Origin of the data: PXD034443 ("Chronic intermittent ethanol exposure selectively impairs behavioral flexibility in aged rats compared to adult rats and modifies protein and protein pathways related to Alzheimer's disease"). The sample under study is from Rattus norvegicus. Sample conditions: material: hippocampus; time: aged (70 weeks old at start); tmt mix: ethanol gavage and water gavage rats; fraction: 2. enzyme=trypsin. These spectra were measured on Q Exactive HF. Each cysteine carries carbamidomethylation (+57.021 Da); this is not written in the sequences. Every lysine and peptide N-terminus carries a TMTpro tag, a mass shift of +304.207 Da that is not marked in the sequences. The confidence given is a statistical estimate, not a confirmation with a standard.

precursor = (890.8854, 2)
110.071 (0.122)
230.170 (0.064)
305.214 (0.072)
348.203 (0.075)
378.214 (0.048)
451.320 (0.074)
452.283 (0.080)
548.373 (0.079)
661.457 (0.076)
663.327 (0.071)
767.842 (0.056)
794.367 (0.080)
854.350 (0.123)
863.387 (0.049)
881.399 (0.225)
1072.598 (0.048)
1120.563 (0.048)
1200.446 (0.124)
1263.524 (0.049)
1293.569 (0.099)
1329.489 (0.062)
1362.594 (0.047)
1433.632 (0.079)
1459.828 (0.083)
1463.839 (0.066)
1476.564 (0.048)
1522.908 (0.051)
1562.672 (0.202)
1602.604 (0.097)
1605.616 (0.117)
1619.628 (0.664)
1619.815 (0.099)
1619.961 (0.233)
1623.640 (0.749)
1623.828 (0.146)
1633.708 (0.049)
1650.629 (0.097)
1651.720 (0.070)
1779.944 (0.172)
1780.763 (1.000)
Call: unknown